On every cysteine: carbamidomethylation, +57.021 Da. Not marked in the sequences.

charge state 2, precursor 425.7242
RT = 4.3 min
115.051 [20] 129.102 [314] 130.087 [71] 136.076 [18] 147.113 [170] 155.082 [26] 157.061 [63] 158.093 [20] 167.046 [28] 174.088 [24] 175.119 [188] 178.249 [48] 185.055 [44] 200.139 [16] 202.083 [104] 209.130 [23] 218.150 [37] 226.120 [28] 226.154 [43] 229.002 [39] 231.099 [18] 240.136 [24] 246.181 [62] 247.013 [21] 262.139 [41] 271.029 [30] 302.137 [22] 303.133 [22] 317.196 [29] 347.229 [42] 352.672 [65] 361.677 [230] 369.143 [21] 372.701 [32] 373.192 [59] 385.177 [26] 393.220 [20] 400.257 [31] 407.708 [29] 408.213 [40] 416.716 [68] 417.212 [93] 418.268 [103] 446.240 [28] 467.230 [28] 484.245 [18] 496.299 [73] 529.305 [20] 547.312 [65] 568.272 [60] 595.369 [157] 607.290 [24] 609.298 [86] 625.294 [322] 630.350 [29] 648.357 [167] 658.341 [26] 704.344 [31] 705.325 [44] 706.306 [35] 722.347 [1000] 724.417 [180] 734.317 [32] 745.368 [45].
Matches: {"KPGTYER": 0.99}
Theoretical neutral mass: 849.4345 Da
Share of listed intensity explained: 45%
Bond coverage: 4 of 6
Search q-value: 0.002
Precursor neutral mass: 849.434 Da
Stretches of unproven order: T4-E6
Fragment ions: 722.35 is y6 | 625.29 is y5 | 361.68 is y6(2+) | 175.12 is y1 | 417.21 is p-NH3(2+) | 416.72 is p-H2O(2+) | 352.67 is y6-H2O(2+) | 568.27 is y4 | 705.33 is y6-NH3 | 226.15 is b2 | 155.08 is int. PG | 209.13 is b2-NH3 | 158.09 is y1-NH3 | 136.08 is imm(Y)
Another precursor seems to contribute: SNTEATVK (2+), giving 147.11 is y1 | 202.08 is b2 | 246.18 is y2 | 347.23 is y3 | 418.27 is y4 | 547.31 is y5 | 648.36 is y6

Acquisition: Sample from Moorella thermoacetica ATCC 39073. The peptides result from digestion with trypsin. Spectra from Orbitrap Fusion Lumos, fragmentation method HCD.